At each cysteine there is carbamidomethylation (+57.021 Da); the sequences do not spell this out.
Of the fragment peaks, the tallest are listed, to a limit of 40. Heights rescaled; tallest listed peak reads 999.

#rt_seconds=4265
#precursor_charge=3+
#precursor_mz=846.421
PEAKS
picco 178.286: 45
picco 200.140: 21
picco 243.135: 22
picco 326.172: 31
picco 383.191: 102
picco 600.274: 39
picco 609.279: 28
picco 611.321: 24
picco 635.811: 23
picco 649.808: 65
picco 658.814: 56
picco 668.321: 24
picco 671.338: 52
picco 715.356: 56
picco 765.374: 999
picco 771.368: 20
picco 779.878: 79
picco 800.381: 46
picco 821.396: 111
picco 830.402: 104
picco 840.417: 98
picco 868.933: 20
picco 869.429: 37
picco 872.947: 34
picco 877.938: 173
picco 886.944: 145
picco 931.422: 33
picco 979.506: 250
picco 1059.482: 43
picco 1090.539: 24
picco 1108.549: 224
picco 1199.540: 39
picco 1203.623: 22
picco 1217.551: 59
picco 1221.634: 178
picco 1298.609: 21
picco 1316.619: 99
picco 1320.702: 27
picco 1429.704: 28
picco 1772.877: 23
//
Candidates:
- AKEDNIEMQGTVLETLPNTMFR, high, 99%
PTMs: none | Chemical formula: C108H177N29O37S2 | Matched intensity: 95% | Backbone bonds with an ion: 12 of 21 | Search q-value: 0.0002 | Taxon: Escherichia coli | Measured neutral mass: 2536.241 Da
Fragment annotation: 765.374 is y6 | 979.506 is y8 | 1108.549 is y9 | 1221.634 is y10 | 877.938 is b16-H2O++ | 886.944 is b16++ | 821.396 is b15-H2O++ | 830.402 is b15++ | 383.191 is y6++ | 1316.619 is b12 | 840.417 is prec-H2O+++ | 779.878 is b14++ | 649.808 is b12-H2O++ | 1217.551 is b11 | 715.356 is b13++ | 658.814 is b12++ | 671.338 is b6 | 800.381 is b7 | 1059.482 is b9 | 600.274 is b11-H2O++ | 1199.540 is b11-H2O | 931.422 is b8 | 1429.704 is b13 | 609.279 is b11++ | 1320.702 is y11 | 611.321 is y10++ | 668.321 is y5 | 1090.539 is y9-H2O | 1772.877 is b16 | 1203.623 is y10-H2O | 243.135 is internal-IE | 200.140 is b2 | 1298.609 is b12-H2O | 771.368 is b14-NH3++

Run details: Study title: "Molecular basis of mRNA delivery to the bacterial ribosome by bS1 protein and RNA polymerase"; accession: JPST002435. Organism of origin: Escherichia coli. Experimental condition: fraction: peptide SEC fraction 8. The proteins had been digested by trypsin. The peptide ions were fragmented by HCD; the mass spectrometer was Orbitrap Fusion Lumos.